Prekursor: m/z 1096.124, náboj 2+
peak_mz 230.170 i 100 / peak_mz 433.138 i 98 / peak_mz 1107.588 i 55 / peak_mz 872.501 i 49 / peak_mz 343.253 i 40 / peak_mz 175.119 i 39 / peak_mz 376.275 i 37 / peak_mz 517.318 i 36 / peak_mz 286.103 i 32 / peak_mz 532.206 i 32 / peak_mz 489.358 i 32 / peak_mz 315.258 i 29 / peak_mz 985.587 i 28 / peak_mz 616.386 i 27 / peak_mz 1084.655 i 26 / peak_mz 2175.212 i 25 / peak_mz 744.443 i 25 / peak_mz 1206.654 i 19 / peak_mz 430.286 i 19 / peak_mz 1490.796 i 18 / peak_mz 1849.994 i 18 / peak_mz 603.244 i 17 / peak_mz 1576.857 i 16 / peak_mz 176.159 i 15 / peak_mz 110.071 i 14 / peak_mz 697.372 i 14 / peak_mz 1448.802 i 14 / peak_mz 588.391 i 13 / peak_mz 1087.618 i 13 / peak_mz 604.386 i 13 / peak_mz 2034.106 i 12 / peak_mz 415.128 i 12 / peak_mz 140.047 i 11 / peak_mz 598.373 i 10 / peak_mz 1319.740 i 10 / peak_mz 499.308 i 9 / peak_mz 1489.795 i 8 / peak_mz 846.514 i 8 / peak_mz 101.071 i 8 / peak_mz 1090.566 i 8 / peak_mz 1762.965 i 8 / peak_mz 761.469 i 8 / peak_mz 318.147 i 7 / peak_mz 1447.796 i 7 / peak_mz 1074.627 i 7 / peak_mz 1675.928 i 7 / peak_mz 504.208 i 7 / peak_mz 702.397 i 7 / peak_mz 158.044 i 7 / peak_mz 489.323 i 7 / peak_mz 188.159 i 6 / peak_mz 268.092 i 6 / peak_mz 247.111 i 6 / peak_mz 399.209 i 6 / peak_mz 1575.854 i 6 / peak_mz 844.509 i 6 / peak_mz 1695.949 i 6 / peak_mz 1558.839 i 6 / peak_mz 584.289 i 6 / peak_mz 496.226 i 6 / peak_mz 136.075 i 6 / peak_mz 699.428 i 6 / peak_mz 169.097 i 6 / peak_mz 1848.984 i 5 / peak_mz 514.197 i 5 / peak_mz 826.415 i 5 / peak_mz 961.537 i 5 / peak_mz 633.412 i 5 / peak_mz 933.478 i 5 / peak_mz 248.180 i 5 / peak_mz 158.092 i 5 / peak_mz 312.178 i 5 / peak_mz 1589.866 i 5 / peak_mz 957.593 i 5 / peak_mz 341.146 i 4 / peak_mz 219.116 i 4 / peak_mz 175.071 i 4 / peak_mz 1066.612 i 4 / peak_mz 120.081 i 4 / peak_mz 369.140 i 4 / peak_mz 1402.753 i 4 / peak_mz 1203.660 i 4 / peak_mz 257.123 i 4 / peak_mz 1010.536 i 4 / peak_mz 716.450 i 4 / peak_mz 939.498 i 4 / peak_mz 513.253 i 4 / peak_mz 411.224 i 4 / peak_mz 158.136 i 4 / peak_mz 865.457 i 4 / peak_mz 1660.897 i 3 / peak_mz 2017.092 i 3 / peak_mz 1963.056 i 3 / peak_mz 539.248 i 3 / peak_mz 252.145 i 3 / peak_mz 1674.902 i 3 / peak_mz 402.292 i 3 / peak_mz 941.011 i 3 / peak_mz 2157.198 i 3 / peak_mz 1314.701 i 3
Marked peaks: [(175.119, "y1"), (312.178, "y2"), (399.209, "y3"), (513.253, "y4"), (584.289, "y5"), (697.372, "y6"), (826.415, "y7"), (939.498, "y8"), (1010.536, "y9"), (1107.588, "y10"), (1206.654, "y11"), (1319.740, "y12"), (1447.796, "y13"), (1575.854, "y14"), (1848.984, "y17"), (343.253, "b1"), (430.286, "b2"), (517.318, "b3"), (616.386, "b4"), (744.443, "b5"), (872.501, "b6"), (985.587, "b7"), (1084.655, "b8"), (158.092, "y1-NH3"), (496.226, "y4-NH3"), (1090.566, "y10-NH3"), (1558.839, "y14-NH3"), (499.308, "b3-H2O"), (598.373, "b4-H2O"), (315.258, "a1"), (402.292, "a2"), (489.323, "a3"), (588.391, "a4"), (716.450, "a5"), (844.509, "a6"), (957.593, "a7"), (1087.618, "prec-NH3^2"), (169.097, "int. PA"), (175.071, "int. SS"), (257.123, "int. QQ"), (411.224, "int. PALE"), (101.071, "immonium Q"), (110.071, "immonium H"), (230.170, "whole tag")]
First choice: [+229.1629]-ISSVQQIVPALELANSHR
Probability correct: 99%
Intensity explained: 54%
Backbone bonds with an ion: 17 of 17
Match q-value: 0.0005
Protein: Heat shock protein 60 (NEMVEDRAFT_v1g178049, A7RHS7)
Species: Nematostella vectensis
Observed mass: 2190.233 Da

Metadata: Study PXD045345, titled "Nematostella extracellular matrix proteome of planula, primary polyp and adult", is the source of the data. Sample from Nematostella vectensis. Recorded for this sample: material: decellularized mesoglea (extracellular matrix). Digestion: trypsin. Instrument used: Q Exactive.